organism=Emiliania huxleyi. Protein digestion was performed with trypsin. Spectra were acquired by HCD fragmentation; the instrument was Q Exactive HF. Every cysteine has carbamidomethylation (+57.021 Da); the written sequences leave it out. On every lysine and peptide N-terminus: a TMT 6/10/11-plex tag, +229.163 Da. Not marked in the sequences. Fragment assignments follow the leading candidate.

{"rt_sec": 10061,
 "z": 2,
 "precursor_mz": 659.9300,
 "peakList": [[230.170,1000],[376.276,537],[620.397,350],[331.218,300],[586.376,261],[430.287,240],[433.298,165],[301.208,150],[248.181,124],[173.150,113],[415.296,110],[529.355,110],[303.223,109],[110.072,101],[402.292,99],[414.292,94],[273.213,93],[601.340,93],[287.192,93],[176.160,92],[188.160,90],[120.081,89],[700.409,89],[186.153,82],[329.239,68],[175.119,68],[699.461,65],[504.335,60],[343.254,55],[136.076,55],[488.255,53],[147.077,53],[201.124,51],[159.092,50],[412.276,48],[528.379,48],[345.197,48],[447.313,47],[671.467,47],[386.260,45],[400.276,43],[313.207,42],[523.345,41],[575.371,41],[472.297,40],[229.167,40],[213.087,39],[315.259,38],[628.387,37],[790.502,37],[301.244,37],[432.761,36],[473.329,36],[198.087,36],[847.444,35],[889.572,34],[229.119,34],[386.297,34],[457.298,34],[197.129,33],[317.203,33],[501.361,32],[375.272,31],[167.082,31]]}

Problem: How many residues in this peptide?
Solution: The peptide has 8 residues.

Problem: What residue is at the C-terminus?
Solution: K, that is, lysine.

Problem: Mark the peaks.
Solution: {"376.28": "y1 +K", "523.35": "y2 +F", "620.40": "y3 +P", "790.50": "y5 +GL", "889.57": "y6 +V", "331.22": "b1 +T", "430.29": "b2 +V", "529.36": "b3 +V", "586.38": "b4 +G", "699.46": "b5 +L", "412.28": "b2-H2O", "303.22": "a1", "402.29": "a2", "501.36": "a3", "671.47": "a5", "120.08": "F immonium", "230.17": "tag ion"}

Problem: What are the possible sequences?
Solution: {"TVVGLPFK": "confident"}